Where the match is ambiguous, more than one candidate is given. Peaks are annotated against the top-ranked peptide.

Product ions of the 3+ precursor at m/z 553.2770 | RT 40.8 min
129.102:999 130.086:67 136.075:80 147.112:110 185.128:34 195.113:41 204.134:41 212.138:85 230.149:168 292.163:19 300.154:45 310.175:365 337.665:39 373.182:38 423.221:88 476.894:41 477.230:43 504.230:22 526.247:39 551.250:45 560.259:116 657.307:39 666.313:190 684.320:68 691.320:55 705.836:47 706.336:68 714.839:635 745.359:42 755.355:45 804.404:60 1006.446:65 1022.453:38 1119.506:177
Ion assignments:
y1	147.112
y2	310.175
y4	526.247
y6	684.320
y7	755.355
y9	1006.446
y12^2	666.313
y13^2	714.839
y13^3	476.894
b2	230.149
y1-H2O	129.102
y1-NH3	130.086
y2-H2O	292.163
y12-H2O^2	657.307
y13-H2O^2	705.836
b2-H2O	212.138
internal-PP	195.113
internal-PPLD	423.221
imm Y	136.075
y13^3 M+1	477.230
y13-H2O^2 M+1	706.336
What it could be:
* TKPPLDHNASATDYK	confident, 99%
Chemical formula: C72H112N20O25
Calculated monoisotopic mass: 1656.8107 Da
Precursor error: -1.0 ppm
Explained intensity: 81%
Bonds covered: 8 of 14
Protein match: Supervillin (SVIL, O95425)
Taxon: Homo sapiens
Measured neutral mass: 1656.809 Da
Residues the ladder does not order: T1-K2, P4-D6, H7-N8, S10-A11, T12-D13

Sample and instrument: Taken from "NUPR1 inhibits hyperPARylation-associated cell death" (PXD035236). The material is from Homo sapiens. Sample details: strain: MiaPaCa-2; material: cell lysate immunoprecipitate; genotype: Flag-NUPR1 overexpression; treatment: control (complete DMEM); time: 24 h; extract: anti-Flag immunoprecipitation. Enzyme: trypsin. Spectra were recorded on Q Exactive Plus using HCD fragmentation.